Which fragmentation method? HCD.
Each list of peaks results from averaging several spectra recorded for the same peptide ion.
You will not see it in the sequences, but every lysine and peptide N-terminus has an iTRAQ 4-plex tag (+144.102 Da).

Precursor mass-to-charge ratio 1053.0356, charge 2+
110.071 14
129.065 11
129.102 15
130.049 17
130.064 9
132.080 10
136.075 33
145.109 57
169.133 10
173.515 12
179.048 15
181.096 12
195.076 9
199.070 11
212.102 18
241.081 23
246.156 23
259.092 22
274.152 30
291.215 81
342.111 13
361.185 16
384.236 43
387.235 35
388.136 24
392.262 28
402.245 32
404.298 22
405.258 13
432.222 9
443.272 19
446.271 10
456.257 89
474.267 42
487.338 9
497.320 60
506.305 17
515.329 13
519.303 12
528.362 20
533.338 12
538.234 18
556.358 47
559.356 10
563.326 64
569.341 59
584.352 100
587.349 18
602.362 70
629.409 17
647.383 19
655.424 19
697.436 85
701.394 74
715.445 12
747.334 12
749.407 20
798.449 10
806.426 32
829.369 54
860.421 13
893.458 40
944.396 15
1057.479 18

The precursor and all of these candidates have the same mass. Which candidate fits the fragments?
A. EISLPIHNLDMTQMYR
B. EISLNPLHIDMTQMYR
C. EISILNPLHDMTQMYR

EISLNPLHIDMTQMYR, labeled B. b and y ions that find a matching peak: 7 for A, 9 for B and 6 for C.

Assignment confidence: secure, 99%
Explained peaks: 110.07 (immonium H); 136.08 (immonium Y); 145.11 (intact tag); 246.16 (a1+); 274.15 (b1+); 387.24 (b2+); 446.27 (a3+); 456.26 (b3-H2O+); 474.27 (b3+); 559.36 (a4+); 569.34 (b4-H2O+); 587.35 (b4+); 701.39 (b5+); 798.45 (b6+); 829.37 (y6+); 944.40 (y7+); 1057.48 (y8+)